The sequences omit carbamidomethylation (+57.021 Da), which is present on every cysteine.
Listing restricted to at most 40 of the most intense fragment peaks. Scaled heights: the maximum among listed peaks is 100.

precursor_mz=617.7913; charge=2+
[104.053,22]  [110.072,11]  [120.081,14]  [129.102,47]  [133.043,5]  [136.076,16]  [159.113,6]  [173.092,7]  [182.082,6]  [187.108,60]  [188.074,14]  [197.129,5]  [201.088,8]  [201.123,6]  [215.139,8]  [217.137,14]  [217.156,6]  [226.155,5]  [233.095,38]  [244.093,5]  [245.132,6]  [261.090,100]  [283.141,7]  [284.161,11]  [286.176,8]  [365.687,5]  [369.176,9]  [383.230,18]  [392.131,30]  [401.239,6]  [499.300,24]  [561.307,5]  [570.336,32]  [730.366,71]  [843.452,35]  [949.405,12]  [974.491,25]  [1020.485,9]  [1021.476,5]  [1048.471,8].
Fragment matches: {"261.090": "b2", "730.366": "y7", "187.108": "y2", "233.095": "a2", "843.452": "y8", "570.336": "y6", "392.131": "b3", "974.491": "y9", "499.300": "y5", "104.053": "M immonium", "217.137": "int ML-28", "949.405": "b8", "1020.485": "a9", "1048.471": "b9", "286.176": "y3", "245.132": "int ML", "197.129": "int VP", "365.687": "y7^2", "133.043": "C(cam) immonium"}
Assignment: MEMLCAGRVPA
Probability correct: 0.99
Also possible: none in contention
Precursor error: +1.0 ppm; Bonds covered: 7 of 10; Source protein: Proepiregulin (EREG, O14944); Order not shown by the fragments: M1-E2, G7-R8, P10-A11

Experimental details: Source species: Homo sapiens. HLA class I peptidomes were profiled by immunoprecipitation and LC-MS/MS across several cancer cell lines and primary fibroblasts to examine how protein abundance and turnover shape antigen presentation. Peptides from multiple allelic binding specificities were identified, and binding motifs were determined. Sample details: strain: HCT116; material: cells; extract: HLA class I bound peptides (immunoprecipitation); method: Q Exactive. The method of fragmentation was HCD.